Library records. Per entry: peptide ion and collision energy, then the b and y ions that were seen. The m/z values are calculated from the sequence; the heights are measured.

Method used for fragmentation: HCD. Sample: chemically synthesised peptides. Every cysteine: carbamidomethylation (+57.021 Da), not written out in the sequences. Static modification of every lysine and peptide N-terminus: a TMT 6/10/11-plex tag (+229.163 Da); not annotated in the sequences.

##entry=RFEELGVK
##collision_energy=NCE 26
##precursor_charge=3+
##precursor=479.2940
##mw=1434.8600
mass/charge	RelativeIntensity	annotation
238.176	60	y2^2
267.173	70	b2^2
331.695	340	b3^2
376.276	959	y1
396.216	999	b4^2
452.758	519	b5^2
475.344	290	y2
481.269	380	b6^2
530.803	400	b7^2
532.366	749	y3
645.450	270	y4
791.425	70	b4

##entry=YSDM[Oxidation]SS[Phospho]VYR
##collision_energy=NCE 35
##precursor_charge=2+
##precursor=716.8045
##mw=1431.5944
mass/charge	RelativeIntensity	annotation
175.119	679	y1
338.182	200	y2
393.234	290	b1
437.251	240	y3
480.266	100	b2
595.292	999	b3
604.249	20	y4
742.328	100	b4

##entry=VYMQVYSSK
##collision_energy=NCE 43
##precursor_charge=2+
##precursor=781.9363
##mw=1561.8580
mass/charge	RelativeIntensity	annotation
329.239	999	b1
376.276	230	y1
463.308	200	y2
492.302	579	b2
550.340	210	y3
623.342	290	b3
713.403	160	y4
751.401	310	b4
812.472	60	y5
850.469	80	b5
940.530	20	y6
1013.533	10	b6
1071.571	20	y7
1234.634	10	y8

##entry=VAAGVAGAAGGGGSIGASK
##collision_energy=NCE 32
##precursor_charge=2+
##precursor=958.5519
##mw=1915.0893
mass/charge	RelativeIntensity	annotation
329.239	769	b1
376.276	350	y1
400.276	659	b2
463.308	400	y2
471.313	599	b3
528.334	609	b4
534.345	180	y3
591.366	689	y4
627.403	999	b5
645.354	30	y14^2
698.440	729	b6
704.450	170	y5
755.461	350	b7
758.918	10	y17^2
791.482	120	y6
794.436	30	y18^2
826.498	549	b8
848.504	140	y7
897.536	440	b9
905.525	180	y8
954.557	140	b10
962.547	220	y9
1011.578	110	b11
1019.568	669	y10
1068.600	70	b12
1090.605	509	y11
1125.621	60	b13
1161.642	200	y12
1212.653	140	b14
1218.664	589	y13
1289.701	669	y14
1325.737	120	b15
1382.759	70	b16
1388.770	100	y15
1445.791	310	y16
1453.796	100	b17
1516.828	210	y17
1540.828	60	b18
1587.865	300	y18

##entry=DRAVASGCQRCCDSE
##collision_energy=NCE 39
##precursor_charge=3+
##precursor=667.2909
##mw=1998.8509
mass/charge	RelativeIntensity	annotation
148.060	959	y1
235.092	679	y2
251.153	999	b2^2
286.671	400	b3^2
336.206	280	b4^2
345.197	559	b1
371.724	280	b5^2
415.240	280	b6^2
443.751	519	b7^2
501.298	120	b2
523.766	879	b8^2
587.795	839	b9^2
665.846	240	b10^2
670.181	80	y5
671.404	80	b4
742.441	80	b5
745.861	80	b11^2
826.282	160	y6
828.338	400	y14^2
883.390	480	b13^2
954.340	120	y7
1114.371	160	y8
1171.392	240	y9
1258.425	320	y10
1329.462	280	y11
1428.530	120	y12

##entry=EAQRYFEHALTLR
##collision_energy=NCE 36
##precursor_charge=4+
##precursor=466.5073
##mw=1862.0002
mass/charge	RelativeIntensity	annotation
175.119	310	y1
288.203	80	y2
355.719	40	y6^2
357.708	110	b4^2
359.213	50	b1
389.251	250	y3
430.250	30	b2
430.886	150	b8^3
439.240	50	b5^2
454.565	20	b9^3
502.335	350	y4
512.774	170	b6^2
558.308	20	b3
573.372	310	y5
577.296	999	b7^2
645.825	180	b8^2
681.344	30	b9^2
710.431	30	y6
752.905	10	y12^2
839.473	10	y7
1153.584	30	b7

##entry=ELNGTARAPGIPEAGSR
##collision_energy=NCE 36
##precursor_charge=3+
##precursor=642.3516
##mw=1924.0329
mass/charge	RelativeIntensity	annotation
175.119	400	y1
262.151	31	y2
308.656	123	y6^2
319.172	46	y3
359.213	261	b1
390.210	815	y4
472.297	215	b2
477.754	46	y10^2
486.277	722	b7^2
519.252	61	y5
521.796	169	b8^2
555.804	31	y11^2
570.322	15	b9^2
586.340	123	b3
591.323	61	y12^2
598.833	230	b10^2
616.305	768	y6
655.375	830	b11^2
670.357	108	y14^2
703.901	46	b12^2
727.379	230	y15^2
729.389	61	y7
744.409	230	b5
768.423	999	b13^2
783.921	415	y16^2
786.410	138	y8
803.941	154	b14^2
815.446	138	b6
832.452	323	b15^2
875.968	323	b16^2
883.463	953	y9
954.500	630	y10
971.547	15	b7
1181.639	15	y12
1196.658	15	b10
1309.743	46	b11

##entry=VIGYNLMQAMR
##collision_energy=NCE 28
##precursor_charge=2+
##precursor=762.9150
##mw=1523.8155
mass/charge	RelativeIntensity	annotation
175.119	437	y1
329.239	905	b1
442.323	375	b2
499.344	125	b3
662.407	156	b4
776.450	219	b5
863.423	94	y7
889.534	187	b6
1020.575	250	b7
1083.507	500	y9
1148.634	125	b8
1196.591	999	y10
1219.671	125	b9
1350.711	219	b10

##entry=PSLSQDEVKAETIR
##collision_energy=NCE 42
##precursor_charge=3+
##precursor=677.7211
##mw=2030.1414
mass/charge	RelativeIntensity	annotation
175.119	999	y1
288.203	120	y2
327.223	40	b1
389.251	430	y3
414.255	460	b2
473.798	50	y6^2
518.293	100	y4
523.332	180	y7^2
527.339	380	b3
587.853	410	y8^2
589.330	210	y5
614.371	250	b4
645.367	70	y9^2
709.396	60	y10^2
721.916	190	b9^2
742.430	80	b5
752.912	80	y11^2
757.435	90	b10^2
809.454	40	y12^2
821.956	180	b11^2
852.970	60	y13^2
857.457	440	b6
872.480	60	b12^2
929.022	120	b13^2
946.588	80	y6
986.499	220	b7
1045.657	60	y7
1085.568	80	b8
1174.699	60	y8
1289.726	50	y9
1417.785	30	y10
1504.817	50	y11

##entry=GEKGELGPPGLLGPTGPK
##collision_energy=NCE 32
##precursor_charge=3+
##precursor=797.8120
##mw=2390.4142
mass/charge	RelativeIntensity	annotation
237.168	20	y2^2
316.202	10	y4^2
364.729	210	y5^2
376.276	40	y1
387.250	20	b3^2
393.240	120	y6^2
415.760	20	b4^2
416.234	30	b2
449.782	50	y7^2
473.328	280	y2
480.282	240	b5^2
506.324	10	y8^2
530.350	330	y3
536.824	190	b6^2
565.335	490	b7^2
583.361	30	y10^2
613.861	430	b8^2
631.398	150	y4
631.887	450	y11^2
660.398	70	y12^2
662.387	40	b9^2
690.898	629	b10^2
728.450	509	y5
747.440	999	b11^2
773.492	20	b3
785.472	929	y6
803.982	799	b12^2
830.514	10	b4
832.493	519	b13^2
898.556	380	y7
931.543	80	b15^2
959.556	100	b5
960.054	50	b16^2
988.601	30	y16^2
1011.640	50	y8
1068.661	80	y9
1072.640	160	b6
1129.662	320	b7
1165.714	210	y10
1226.714	20	b8
1262.767	60	y11
1319.788	60	y12
1380.789	30	b10
1432.873	20	y13
1493.873	90	b11
1606.957	70	b12
1663.978	60	b13

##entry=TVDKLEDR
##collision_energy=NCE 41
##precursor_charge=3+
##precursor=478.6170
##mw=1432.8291
mass/charge	RelativeIntensity	annotation
175.119	999	y1
290.146	360	y2
331.218	120	b1
419.188	30	y3
430.286	110	b2
445.269	200	y5^2
451.789	320	b4^2
508.331	130	b5^2
532.273	40	y4
545.313	320	b3
552.317	90	y7^2
572.853	90	b6^2
630.366	290	b7^2

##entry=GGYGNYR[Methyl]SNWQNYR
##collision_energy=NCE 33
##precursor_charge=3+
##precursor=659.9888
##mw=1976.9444
mass/charge	RelativeIntensity	annotation
175.119	569	y1
338.182	260	y2
344.213	120	b2
506.264	140	b7^2
507.276	170	b3
564.298	260	b4
569.281	100	y8^2
580.284	330	y4
606.802	569	b9^2
678.341	829	b5
699.841	509	b10^2
763.871	749	b11^2
766.363	220	y5
820.892	999	b12^2
841.404	360	b6
880.406	260	y6
902.424	569	b13^2
967.438	699	y7